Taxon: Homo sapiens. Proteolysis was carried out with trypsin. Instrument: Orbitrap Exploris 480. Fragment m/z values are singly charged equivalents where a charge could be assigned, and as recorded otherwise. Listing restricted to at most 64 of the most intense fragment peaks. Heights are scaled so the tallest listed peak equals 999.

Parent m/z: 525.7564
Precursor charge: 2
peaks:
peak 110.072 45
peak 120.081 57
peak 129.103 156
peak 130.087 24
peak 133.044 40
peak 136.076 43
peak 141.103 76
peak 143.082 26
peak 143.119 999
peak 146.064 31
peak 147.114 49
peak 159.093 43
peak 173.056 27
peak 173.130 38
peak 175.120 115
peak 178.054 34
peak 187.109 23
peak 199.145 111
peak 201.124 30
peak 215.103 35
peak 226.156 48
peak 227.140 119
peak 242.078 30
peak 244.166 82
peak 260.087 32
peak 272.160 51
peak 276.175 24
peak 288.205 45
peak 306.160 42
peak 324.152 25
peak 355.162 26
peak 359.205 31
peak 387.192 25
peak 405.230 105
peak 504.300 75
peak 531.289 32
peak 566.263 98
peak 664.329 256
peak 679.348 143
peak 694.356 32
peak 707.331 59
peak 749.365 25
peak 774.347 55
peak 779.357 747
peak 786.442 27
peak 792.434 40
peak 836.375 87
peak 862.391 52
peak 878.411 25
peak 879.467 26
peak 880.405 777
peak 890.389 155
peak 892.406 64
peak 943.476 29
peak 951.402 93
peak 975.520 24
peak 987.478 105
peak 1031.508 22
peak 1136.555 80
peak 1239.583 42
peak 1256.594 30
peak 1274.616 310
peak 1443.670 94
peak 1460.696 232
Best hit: [+57.0215]-LTDC[+57.0215]VVMR (good, 85%)
Modifications: carbamidomethylation on the N-terminus and carbamidomethylation on C4
Formula: C42H75N13O14S2
Calculated mass: 1049.4998 Da
Precursor error: -1.5 ppm
Matched intensity: 54%
Bonds covered: 7 of 7
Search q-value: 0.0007
Observed mass: 1049.498 Da
Residues the ladder does not order: none
Fragment matches: [(133.04, "imm. C(cam)"), (143.12, "a1+"), (175.12, "y1+"), (199.15, "int. VV"), (244.17, "a2+"), (272.16, "b2+"), (306.16, "y2+"), (324.15, "y5-NH3++"), (387.19, "b3+"), (405.23, "y3+"), (504.30, "y4+"), (664.33, "y5+"), (779.36, "y6+"), (862.39, "y7-H2O+"), (880.41, "y7+")]